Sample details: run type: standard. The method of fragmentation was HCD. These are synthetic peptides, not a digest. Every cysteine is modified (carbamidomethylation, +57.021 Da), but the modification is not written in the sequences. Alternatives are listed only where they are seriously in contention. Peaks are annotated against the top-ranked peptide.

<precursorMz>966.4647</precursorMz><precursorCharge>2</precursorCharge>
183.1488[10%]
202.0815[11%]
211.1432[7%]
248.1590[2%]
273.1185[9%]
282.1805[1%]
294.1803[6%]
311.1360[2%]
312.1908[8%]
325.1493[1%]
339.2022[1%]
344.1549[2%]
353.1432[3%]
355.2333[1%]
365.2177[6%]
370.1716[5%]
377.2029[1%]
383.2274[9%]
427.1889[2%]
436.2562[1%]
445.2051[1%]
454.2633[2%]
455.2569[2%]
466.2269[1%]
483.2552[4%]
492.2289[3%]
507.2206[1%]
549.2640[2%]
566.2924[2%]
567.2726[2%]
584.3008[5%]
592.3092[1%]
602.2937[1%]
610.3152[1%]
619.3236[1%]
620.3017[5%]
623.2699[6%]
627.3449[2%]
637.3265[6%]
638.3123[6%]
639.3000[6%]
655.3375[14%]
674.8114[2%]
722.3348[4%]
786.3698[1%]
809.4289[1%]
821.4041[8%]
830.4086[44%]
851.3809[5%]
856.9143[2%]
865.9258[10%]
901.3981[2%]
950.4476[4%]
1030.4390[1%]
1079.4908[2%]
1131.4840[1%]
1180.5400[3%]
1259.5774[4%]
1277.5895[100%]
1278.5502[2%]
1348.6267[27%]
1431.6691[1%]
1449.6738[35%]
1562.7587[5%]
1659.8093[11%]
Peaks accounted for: y2 +TK 248.1590 | y3 +E 377.2029 | y4 +D 492.2289 | y5 +M 623.2699 | y6 +V 722.3348 | y7 +E 851.3809 | y8 +V 950.4476 | y9 +E 1079.4908 | y10 +T 1180.5400 | y11 +P 1277.5895 | y11^2 639.3000 | y12 +A 1348.6267 | y12^2 674.8114 | y13 +T 1449.6738 | y14 +I 1562.7587 | y15 +P 1659.8093 | y15^2 830.4086 | y16^2 +A 865.9258 | b2 +SN 202.0815 | b3 +A 273.1185 | b4 +P 370.1716 | b5 +I 483.2552 | b6 +T 584.3008 | b7 +A 655.3375 | y11-18 1259.5774 | y13-18 1431.6691 | y15-18^2 821.4041 | y16-18^2 856.9143 | b4-17 353.1432 | b5-17 466.2269 | b6-18 566.2924 | b6-17 567.2726 | b7-18 637.3265 | b7-17 638.3123 | a5 455.2569 | a7 627.3449 | PI-28 internal 183.1488 | PI internal 211.1432 | API internal 282.1805 | PIT-18 internal 294.1803 | PIT internal 312.1908 | APIT internal 383.2274
Peptide matches:
  SNAPITAPTEVEVMDETK (confidence 99%)
PTMs: none
Elemental formula: C81H134N20O32S
Mass error: -2.3 ppm
Explained intensity: 90%
Bond coverage: 15 of 17
Precursor neutral mass: 1930.915 Da